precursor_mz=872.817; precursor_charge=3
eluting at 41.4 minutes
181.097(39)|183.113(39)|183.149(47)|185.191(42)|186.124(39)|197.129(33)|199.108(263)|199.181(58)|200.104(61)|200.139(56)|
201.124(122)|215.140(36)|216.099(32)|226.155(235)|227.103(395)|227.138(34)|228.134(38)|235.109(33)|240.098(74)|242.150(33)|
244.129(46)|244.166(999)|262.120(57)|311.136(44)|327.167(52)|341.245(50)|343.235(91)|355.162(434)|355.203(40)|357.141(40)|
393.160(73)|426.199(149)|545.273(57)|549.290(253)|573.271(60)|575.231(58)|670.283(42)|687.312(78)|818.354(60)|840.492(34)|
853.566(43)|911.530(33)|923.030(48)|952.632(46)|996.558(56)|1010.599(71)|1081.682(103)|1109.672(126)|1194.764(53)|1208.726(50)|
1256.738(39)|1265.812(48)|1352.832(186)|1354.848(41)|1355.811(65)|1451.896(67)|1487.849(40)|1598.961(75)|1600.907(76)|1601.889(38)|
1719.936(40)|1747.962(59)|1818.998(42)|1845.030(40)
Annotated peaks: 244.166: y2 | 343.235: y3 | 853.566: y8 | 952.632: y9 | 1081.682: y10 | 1194.764: y11 | 1265.812: y12 | 1352.832: y13 | 1451.896: y14 | 1598.961: y15 | 201.124: b2 | 226.155: y2-H2O | 227.138: y2-NH3 | 183.113: b2-H2O | 355.162: int(PEQ) | 393.160: int(FNM) | 426.199: int(PEQA) | 573.271: int(PEQAF) | 687.312: int(PEQAFN)
What it could be:
- VTPEQAFNMFVSALEVARLAVVPK (0.90)
Molecular formula: C120H194N30O33S
Calculated monoisotopic mass: 2615.4145 Da
Share of listed intensity explained: 50%
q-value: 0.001
From protein: Putative general secretion pathway protein D (NITMOv2_4575, A0A0K2GJ26)
Protein's organism: Nitrospira moscoviensis
Residues the ladder does not order: V1-T2, P3-M9, A17-V21, P23-K24

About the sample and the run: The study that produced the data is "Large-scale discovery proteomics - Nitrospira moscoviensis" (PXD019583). Source organism: Nitrospira moscoviensis. Experimental condition: strain: M-1; genome: NZ_CP011801.1; material: cells; medium: NOB mineral salts medium with nitrite; setting: membrane bioreactor, steady state; extract: membrane protein fraction (DDM solubilised). Enzymatic digestion was performed using trypsin. These spectra were measured on Q Exactive.